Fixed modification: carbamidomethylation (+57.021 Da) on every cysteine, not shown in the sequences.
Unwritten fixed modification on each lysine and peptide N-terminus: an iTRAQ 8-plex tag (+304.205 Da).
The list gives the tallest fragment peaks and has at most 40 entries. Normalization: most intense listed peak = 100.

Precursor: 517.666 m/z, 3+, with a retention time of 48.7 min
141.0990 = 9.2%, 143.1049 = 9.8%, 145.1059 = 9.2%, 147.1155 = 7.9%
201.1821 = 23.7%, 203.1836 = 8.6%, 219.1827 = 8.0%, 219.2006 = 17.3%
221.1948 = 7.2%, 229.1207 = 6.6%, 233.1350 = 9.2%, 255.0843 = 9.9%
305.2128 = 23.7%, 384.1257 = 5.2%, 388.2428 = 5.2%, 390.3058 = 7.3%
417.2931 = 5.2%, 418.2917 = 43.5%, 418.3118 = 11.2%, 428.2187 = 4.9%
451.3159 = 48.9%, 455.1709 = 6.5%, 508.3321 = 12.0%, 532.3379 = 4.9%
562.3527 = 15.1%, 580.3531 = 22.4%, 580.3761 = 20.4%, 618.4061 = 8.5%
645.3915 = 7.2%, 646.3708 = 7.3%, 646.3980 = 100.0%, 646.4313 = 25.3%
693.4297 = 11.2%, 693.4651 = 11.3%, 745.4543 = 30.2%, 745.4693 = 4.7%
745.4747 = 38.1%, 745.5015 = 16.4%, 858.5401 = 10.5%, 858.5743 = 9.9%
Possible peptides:
- IVEVLLEK: confident
Molecular formula: C58[13C]14H127N15[15N]2O19; Calculated mass: 1549.9905 Da; Share of listed intensity explained: 51%; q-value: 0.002; Source protein: AAA+ ATPase domain-containing protein (Ahy_A03g010386, A0A445DM32)
Fragment ions:
141.0990 = 9.2% = ?, 143.1049 = 9.8% = ?, 145.1059 = 9.2% = ?, 147.1155 = 7.9% = ?
201.1821 = 23.7% = ?, 203.1836 = 8.6% = ?, 219.1827 = 8.0% = ?, 219.2006 = 17.3% = ?
221.1948 = 7.2% = ?, 229.1207 = 6.6% = ?, 233.1350 = 9.2% = ?, 255.0843 = 9.9% = ?
305.2128 = 23.7% = cleaved tag, 384.1257 = 5.2% = ?, 388.2428 = 5.2% = ?, 390.3058 = 7.3% = a1
417.2931 = 5.2% = ?, 418.2917 = 43.5% = b1, 418.3118 = 11.2% = ?, 428.2187 = 4.9% = ?
451.3159 = 48.9% = y1, 455.1709 = 6.5% = ?, 508.3321 = 12.0% = ?, 532.3379 = 4.9% = ?
562.3527 = 15.1% = y2-H2O, 580.3531 = 22.4% = y2, 580.3761 = 20.4% = ?, 618.4061 = 8.5% = a3
645.3915 = 7.2% = ?, 646.3708 = 7.3% = ?, 646.3980 = 100.0% = b3, 646.4313 = 25.3% = ?
693.4297 = 11.2% = y3, 693.4651 = 11.3% = ?, 745.4543 = 30.2% = ?, 745.4693 = 4.7% = ?
745.4747 = 38.1% = b4, 745.5015 = 16.4% = ?, 858.5401 = 10.5% = ?, 858.5743 = 9.9% = b5

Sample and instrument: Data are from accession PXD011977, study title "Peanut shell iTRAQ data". The sample originates from Arachis hypogaea. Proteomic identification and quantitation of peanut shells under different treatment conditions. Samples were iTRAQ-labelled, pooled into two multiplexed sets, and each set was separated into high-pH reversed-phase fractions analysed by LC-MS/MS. Recorded for this sample: run type: fraction series; material: shell; extract: high-pH reversed-phase peptide fraction; itraq channels: mixed treatment conditions. Cleaved with trypsin. Spectrometer: TripleTOF 5600.